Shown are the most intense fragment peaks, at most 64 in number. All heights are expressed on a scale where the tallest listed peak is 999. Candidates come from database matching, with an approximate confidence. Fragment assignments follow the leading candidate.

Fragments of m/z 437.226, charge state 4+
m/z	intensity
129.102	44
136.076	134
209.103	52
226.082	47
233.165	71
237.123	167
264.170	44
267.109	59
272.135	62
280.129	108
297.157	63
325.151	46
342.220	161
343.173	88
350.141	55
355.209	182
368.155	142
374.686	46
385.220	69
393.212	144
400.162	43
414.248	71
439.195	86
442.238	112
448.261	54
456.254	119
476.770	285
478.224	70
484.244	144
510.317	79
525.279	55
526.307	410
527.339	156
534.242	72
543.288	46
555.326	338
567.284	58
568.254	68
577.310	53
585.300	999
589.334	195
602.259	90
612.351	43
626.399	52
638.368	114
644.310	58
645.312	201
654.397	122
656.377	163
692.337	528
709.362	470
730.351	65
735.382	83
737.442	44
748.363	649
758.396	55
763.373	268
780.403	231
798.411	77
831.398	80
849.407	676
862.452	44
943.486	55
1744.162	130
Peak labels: y3 at 355.209, y4 at 484.244, y5 at 585.300, y6 at 748.363, y6^2 at 374.686, y7 at 849.407, b4 at 456.254, b5 at 612.351, b7 at 798.411, y1-H2O at 129.102, y5-H2O at 567.284, y6-H2O at 730.351, y7-H2O at 831.398, b2-H2O at 226.082, b3-H2O at 325.151, b6-H2O at 709.362, b7-H2O at 780.403, HA internal at 209.103, EH internal at 267.109, RD internal at 272.135, RDA internal at 343.173, TEH internal at 368.155, IRD internal at 385.220, TEHA internal at 439.195, RDAV internal at 442.238, Y immonium at 136.076
Proposed sequence: ENVIRDAVTYTEHAK
Match confidence: 99%
Competing matches: none
Modifications: none; Bonds covered: 8 of 14; Order taken from the database: E1-I4, D6-A7, H13-K15

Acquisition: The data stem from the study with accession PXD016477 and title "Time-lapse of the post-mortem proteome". Organism: Mus musculus. Sample details: strain: CBB6F1; material: mandible (dentary); genotype: wild type; treatment: post-mortem at 21 °C; time: 24 h post-mortem. Enzyme: trypsin. The instrument in this experiment was Q Exactive.